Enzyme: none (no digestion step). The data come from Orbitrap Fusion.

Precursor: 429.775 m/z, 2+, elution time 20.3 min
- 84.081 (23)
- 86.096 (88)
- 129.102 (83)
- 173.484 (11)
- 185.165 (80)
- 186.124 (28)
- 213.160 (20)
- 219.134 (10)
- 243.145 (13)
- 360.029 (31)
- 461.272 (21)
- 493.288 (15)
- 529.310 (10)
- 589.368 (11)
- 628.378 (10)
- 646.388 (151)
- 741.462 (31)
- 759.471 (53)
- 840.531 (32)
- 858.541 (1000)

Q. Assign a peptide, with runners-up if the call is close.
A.
- VIGKGGKTV - 99%

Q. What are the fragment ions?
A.
y2 +TV	219.134
y5 +GGK	461.272
y6 +K	589.368
y7 +G	646.388
y8 +I	759.471
b2 +VI	213.160
b8	741.462
y7-H2O	628.378
a2	185.165
p	858.541
int GKG	243.145
Imm-K-NH3	84.081
Imm-L/I	86.096

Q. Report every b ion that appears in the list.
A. b2 and b8.

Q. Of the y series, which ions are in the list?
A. y2, y5, y6, y7 and y8.

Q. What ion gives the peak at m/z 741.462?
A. You are looking at b8 at m/z 741.462, which corresponds to the first 8 residues (VIGKGGKT), charge 1+.

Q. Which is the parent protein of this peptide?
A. Insulin-like growth factor 2 mRNA-binding protein 1 (IGF2BP1, Q9NZI8), residues 502 to 510 (not unique: other genes encoding it, 2).